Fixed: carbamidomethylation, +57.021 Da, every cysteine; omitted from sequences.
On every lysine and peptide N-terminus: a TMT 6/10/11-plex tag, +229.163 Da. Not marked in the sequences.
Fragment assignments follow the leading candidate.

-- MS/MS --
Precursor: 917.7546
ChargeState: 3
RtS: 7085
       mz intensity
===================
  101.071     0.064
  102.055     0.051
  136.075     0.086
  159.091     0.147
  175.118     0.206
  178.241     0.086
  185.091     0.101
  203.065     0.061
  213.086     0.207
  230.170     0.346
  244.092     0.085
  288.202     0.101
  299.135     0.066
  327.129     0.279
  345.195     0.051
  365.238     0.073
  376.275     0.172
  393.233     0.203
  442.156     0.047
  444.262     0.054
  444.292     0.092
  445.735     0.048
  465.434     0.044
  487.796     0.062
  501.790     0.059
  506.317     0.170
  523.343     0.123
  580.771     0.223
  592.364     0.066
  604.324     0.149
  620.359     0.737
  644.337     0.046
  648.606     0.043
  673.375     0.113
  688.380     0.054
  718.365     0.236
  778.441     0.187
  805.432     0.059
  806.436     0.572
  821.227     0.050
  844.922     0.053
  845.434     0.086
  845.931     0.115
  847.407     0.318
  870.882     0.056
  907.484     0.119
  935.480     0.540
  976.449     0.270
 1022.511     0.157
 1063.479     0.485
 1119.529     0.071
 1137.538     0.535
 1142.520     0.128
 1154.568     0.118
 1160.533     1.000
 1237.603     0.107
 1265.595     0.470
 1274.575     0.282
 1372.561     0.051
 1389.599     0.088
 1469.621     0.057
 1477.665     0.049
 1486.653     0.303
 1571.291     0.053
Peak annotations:
101.071,immonium Q
102.055,immonium E
136.075,immonium Y
159.091,immonium W
175.118,y1
185.091,int. PS
203.065,int. SD
213.086,int. PD
230.170,cleaved tag
244.092,int. DQ
288.202,y2
299.135,int. NPS
327.129,int. PDN
365.238,a1
393.233,b1
444.292,y4
506.317,b2
580.771,y10++
592.364,a3
604.324,y5
620.359,b3
718.365,y6
778.441,a4
806.436,b4
847.407,y7
907.484,a5
935.480,b5
976.449,y8
1022.511,b6
1063.479,y9
1119.529,b7-H2O
1137.538,b7
1142.520,y10-H2O
1160.533,y10
1237.603,a8
1265.595,b8
1274.575,y11
1389.599,y12
1469.621,y13-NH3
1477.665,b10
1486.653,y13
Match: YLNWESDQPDNPSEENCGVIR (99%)
Monoisotopic mass: 2750.2445 Da | Error: -0.9 ppm | Matched intensity: 85% | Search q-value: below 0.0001 | Protein: Mannose receptor C type 2 (MRC2, A0ABI7YSA7) | Organism: Felis catus | Measured neutral mass: 2750.242 Da | Order not shown by the fragments: G18-V19

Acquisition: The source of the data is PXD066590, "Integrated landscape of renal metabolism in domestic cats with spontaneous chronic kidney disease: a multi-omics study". Organism: Felis catus. Recorded for this sample: material: kidney cortex. Digestion protease: trypsin. Tandem mass spectra were obtained on Orbitrap Fusion Lumos.